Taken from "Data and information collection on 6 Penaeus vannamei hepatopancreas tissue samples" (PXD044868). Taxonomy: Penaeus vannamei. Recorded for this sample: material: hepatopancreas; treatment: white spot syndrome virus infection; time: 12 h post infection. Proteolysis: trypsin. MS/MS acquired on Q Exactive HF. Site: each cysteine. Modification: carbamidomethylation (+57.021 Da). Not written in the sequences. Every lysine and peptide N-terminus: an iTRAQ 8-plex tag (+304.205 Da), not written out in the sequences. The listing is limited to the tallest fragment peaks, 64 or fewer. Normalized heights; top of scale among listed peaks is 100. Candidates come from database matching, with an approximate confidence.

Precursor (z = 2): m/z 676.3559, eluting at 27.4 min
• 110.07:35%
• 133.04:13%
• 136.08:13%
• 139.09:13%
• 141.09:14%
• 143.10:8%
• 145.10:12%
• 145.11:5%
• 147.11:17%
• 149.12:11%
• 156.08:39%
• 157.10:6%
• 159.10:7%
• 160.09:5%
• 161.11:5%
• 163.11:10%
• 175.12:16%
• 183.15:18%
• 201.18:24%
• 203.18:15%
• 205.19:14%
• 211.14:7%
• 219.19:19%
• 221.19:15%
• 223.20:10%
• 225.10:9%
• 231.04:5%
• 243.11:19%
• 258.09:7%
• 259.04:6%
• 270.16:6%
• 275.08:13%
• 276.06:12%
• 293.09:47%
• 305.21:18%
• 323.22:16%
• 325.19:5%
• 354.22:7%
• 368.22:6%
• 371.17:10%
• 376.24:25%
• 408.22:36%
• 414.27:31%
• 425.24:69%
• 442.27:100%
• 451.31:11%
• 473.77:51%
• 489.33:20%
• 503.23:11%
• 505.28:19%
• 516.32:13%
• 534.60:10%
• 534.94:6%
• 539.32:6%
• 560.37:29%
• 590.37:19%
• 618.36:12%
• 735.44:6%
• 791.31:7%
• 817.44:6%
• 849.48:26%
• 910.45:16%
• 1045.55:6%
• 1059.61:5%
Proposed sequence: HPPVNPICN, secure
Precursor mass error: -3.6 ppm; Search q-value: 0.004; Observed mass: 1350.697 Da; Order not fixed by the main ion series: P3-V4, C8-N9
Assignments:
• 110.07:35% imm(H)
• 133.04:13% imm(C(cam))
• 136.08:13% ?
• 139.09:13% ?
• 141.09:14% ?
• 143.10:8% ?
• 145.10:12% ?
• 145.11:5% ?
• 147.11:17% ?
• 149.12:11% ?
• 156.08:39% ?
• 157.10:6% ?
• 159.10:7% ?
• 160.09:5% ?
• 161.11:5% ?
• 163.11:10% ?
• 175.12:16% ?
• 183.15:18% int. PI-CO
• 201.18:24% ?
• 203.18:15% ?
• 205.19:14% ?
• 211.14:7% int. PI
• 219.19:19% ?
• 221.19:15% ?
• 223.20:10% ?
• 225.10:9% ?
• 231.04:5% ?
• 243.11:19% ?
• 258.09:7% ?
• 259.04:6% ?
• 270.16:6% ?
• 275.08:13% y2-H2O
• 276.06:12% y2-NH3
• 293.09:47% y2
• 305.21:18% ?
• 323.22:16% ?
• 325.19:5% int. NPI
• 354.22:7% ?
• 368.22:6% b4++
• 371.17:10% int. PIC
• 376.24:25% ?
• 408.22:36% int. PPVN
• 414.27:31% a1
• 425.24:69% b5++
• 442.27:100% b1
• 451.31:11% ?
• 473.77:51% b6++
• 489.33:20% ?
• 503.23:11% y4
• 505.28:19% ?
• 516.32:13% ?
• 534.60:10% ?
• 534.94:6% ?
• 539.32:6% b2
• 560.37:29% ?
• 590.37:19% ?
• 618.36:12% b3-H2O
• 735.44:6% b4
• 791.31:7% ?
• 817.44:6% ?
• 849.48:26% b5
• 910.45:16% y8
• 1045.55:6% ?
• 1059.61:5% b7